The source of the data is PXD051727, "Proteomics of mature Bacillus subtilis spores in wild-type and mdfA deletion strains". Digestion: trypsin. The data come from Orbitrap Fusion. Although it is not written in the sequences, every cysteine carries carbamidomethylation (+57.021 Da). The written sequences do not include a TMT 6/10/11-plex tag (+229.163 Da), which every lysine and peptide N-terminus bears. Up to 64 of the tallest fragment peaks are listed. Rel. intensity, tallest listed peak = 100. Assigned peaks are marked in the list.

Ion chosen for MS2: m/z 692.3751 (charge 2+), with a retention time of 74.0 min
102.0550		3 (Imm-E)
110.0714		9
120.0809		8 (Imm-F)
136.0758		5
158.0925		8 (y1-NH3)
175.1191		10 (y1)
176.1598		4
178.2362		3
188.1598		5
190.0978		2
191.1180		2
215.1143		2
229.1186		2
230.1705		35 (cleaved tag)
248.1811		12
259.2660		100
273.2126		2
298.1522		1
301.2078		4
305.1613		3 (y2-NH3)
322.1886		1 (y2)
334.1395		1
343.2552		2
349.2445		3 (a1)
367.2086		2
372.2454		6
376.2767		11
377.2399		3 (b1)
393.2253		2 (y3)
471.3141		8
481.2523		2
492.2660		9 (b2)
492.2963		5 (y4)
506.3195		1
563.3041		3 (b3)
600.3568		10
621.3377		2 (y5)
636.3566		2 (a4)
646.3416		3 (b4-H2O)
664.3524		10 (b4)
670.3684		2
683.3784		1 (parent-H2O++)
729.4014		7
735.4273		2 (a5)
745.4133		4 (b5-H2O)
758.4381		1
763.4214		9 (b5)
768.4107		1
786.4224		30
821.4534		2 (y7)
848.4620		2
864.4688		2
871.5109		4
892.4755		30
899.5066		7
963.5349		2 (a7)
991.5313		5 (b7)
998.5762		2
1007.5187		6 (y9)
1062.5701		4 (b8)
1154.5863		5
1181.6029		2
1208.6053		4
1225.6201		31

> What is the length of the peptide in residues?
10 residues in total.

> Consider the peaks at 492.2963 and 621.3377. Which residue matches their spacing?
Subtraction gives 129.0414, which matches the residue mass of glutamate (E) (129.0426).

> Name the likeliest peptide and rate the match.
FDATVEVAFR
Conf.: 0.99